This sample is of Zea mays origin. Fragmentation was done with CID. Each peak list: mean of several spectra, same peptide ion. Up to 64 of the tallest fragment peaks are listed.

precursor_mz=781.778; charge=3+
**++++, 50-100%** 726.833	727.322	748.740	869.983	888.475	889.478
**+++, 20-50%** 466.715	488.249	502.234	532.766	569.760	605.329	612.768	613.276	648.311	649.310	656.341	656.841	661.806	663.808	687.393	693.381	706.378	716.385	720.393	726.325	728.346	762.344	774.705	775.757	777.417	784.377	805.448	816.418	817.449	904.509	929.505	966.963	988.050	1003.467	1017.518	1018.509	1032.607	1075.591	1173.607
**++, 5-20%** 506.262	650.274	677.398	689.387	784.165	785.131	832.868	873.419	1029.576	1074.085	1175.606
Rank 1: VPATHVTVVKPGEVLEVQVWR
Estimated confidence: 99%
Could also be: n/a
Modified residues: none
Elemental formula: C108H175N29O29
Fragment ions:
488.249 → b5-H2O
506.262 → b5
605.329 → b6
656.341 → y11^2+
656.841 → y11^2+ 13C
687.393 → y5
706.378 → b7
716.385 → y19^3+
720.393 → y12^2+
748.740 → y20^3+
775.757 → precursor-H2O^3+
805.448 → b8
816.418 → y6
869.983 → y15^2+
904.509 → b9
929.505 → y7
988.050 → y17^2+
1029.576 → y18-H2O^2+
1032.607 → b10
1074.085 → y19^2+